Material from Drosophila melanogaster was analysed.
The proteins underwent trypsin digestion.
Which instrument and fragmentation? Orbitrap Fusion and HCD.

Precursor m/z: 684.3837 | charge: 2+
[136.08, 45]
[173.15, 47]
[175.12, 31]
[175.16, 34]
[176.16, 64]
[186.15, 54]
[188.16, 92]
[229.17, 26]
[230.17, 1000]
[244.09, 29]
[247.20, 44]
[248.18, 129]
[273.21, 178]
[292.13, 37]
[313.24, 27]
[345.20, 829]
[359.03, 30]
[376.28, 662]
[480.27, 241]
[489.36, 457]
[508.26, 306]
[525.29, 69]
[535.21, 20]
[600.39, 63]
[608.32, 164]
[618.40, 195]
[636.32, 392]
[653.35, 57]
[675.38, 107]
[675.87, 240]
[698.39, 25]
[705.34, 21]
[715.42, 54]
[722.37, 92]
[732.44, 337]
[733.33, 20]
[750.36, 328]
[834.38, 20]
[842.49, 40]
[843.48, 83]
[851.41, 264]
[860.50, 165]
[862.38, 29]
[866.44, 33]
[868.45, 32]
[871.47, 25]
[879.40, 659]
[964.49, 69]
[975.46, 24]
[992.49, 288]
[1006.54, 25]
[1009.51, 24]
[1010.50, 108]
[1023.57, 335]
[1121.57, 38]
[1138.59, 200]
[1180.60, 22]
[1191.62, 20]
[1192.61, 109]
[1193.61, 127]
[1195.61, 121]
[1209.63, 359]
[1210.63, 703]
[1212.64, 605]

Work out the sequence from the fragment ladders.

The 2+ precursor at m/z 684.3837 corresponds to a neutral mass of 1366.753 Da.

y series, read from the C-terminus, beginning at water plus a proton (19.018):
y1 376.28: +357.26 = K(+229.16)
y2 489.36: +113.08 = L/I
y3 618.40: +129.04 = E
y4 732.44: +114.04 = N
y5 860.50: +128.06 = Q
y6 1023.57: +163.07 = Y
From the end of the y ladder to the whole peptide (MH+): 344.19 = D with the terminal +229.16

b fragments, read from the N-terminus, starting with one proton (1.007):
b1 345.20: +344.19 = D with the terminal +229.16
b2 508.26: +163.06 = Y
b3 636.32: +128.06 = Q
b4 750.36: +114.04 = N
b5 879.40: +129.04 = E
b6 992.49: +113.09 = L/I
Remainder from the last b ion to MH+ minus water: 357.26 = K(+229.16)

Record: peptide [+229.1629]-DYQNELK[+229.1629], matched; mass 1366.750 Da, calculated. These steps cannot tell L from I.

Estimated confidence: very strong, 99%
Fragment matches:
- 376.28: y1+
- 489.36: y2+
- 618.40: y3+
- 732.44: y4+
- 860.50: y5+
- 1023.57: y6+
- 345.20: b1+
- 508.26: b2+
- 636.32: b3+
- 750.36: b4+
- 879.40: b5+
- 992.49: b6+
- 600.39: y3-H2O+
- 715.42: y4-NH3+
- 842.49: y5-H2O+
- 843.48: y5-NH3+
- 1006.54: y6-NH3+
- 733.33: b4-NH3+
- 862.38: b5-NH3+
- 975.46: b6-NH3+
- 480.27: a2+
- 608.32: a3+
- 722.37: a4+
- 851.41: a5+
- 964.49: a6+
- 675.38: p-H2O++
- 675.87: p-NH3++
- 244.09: int NE
- 292.13: int YQ
- 535.21: int YQNE
- 136.08: imm(Y)
- 230.17: tag ion